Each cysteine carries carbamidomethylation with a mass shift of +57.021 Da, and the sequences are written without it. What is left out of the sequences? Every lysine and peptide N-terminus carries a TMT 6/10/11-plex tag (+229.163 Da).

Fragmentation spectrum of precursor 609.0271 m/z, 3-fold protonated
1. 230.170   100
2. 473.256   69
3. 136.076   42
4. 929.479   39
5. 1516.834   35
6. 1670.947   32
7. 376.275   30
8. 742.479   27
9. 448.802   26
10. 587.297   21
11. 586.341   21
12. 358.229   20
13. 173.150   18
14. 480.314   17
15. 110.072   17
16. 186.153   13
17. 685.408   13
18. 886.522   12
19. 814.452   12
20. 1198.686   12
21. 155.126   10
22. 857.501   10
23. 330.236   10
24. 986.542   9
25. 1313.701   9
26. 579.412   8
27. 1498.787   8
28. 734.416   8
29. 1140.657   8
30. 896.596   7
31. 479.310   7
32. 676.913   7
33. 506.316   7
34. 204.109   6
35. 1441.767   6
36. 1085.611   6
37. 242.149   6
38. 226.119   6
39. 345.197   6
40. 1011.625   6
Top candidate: QDLVEDYKK
Posterior probability: 0.99
Not ruled out: none close
Mods: only the fixed ones
Calculated mass: 1824.0601 Da
Mass error: -0.4 ppm
Explained intensity: 57%
Bonds covered: 7 of 8
Stretches of unproven order: Y7-K8
Assignments: y1 (376.275), y3 (896.596), y3^2 (448.802), y4 (1011.625), y4^2 (506.316), y5 (1140.657), y7^2 (676.913), b1 (358.229), b2 (473.256), b3 (586.341), b4 (685.408), b5 (814.452), b6 (929.479), a1 (330.236), Y immonium (136.076), cleaved tag (230.170)

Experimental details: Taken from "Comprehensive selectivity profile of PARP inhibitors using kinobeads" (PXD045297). The sample was taken from Homo sapiens. Sample conditions: material: lysate mix of HEK293, K-562, HepG2 cells and placenta; method: kinobeads pull-down, TMT labelled. The peptides result from digestion with trypsin.